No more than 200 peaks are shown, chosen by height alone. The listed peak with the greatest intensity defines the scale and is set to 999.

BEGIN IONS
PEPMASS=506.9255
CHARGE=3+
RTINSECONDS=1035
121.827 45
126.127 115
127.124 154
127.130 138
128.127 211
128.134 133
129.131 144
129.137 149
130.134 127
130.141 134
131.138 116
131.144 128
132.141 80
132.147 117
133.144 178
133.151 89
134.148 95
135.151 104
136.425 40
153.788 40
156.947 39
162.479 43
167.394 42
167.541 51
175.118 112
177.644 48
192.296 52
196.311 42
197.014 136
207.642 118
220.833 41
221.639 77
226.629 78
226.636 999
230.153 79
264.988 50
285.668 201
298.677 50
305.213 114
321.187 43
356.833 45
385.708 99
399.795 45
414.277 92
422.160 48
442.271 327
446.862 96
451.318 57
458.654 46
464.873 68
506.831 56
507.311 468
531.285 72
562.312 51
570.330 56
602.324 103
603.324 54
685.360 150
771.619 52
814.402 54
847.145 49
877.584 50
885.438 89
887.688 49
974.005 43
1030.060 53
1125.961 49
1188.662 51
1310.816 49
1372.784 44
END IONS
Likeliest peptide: [TMTpro]-HQAEM[Oxidation]ALNER
Posterior probability: 99%
Alternative assignments: none
PTMs: a TMTpro tag on the N-terminus and oxidation on M5
Monoisotopic mass: 1517.7581 Da
Bonds covered: 7 of 9
Neutral mass: 1517.755 Da
Residues the ladder does not order: L7-E9
Marked peaks: y1 at 175.12; y4 at 531.29; y5 at 602.32; b1 at 442.27; b1^2 at 221.64; b2 at 570.33; b2^2 at 285.67; b3^2 at 321.19; b4^2 at 385.71; y6-CH4SO at 685.36; y7-CH4SO at 814.40; y8-CH4SO at 885.44; a1 at 414.28; whole tag at 305.21; reporter ion at 126.13; reporter ion at 127.12; reporter ion at 127.13; reporter ion at 128.13; reporter ion at 128.13; reporter ion at 129.13; reporter ion at 129.14; reporter ion at 130.13; reporter ion at 130.14; reporter ion at 131.14; reporter ion at 131.14; reporter ion at 132.14; reporter ion at 132.15; reporter ion at 133.14; reporter ion at 133.15; reporter ion at 134.15; reporter ion at 135.15; y5+i at 603.32

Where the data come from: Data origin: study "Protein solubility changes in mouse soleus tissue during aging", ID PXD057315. This sample is of Mus musculus origin. Conditions of this sample: run type: fraction series; material: soleus muscle; fraction: 30. Protein cleavage by trypsin. Recorded with HCD fragmentation (instrument: Orbitrap Exploris 480).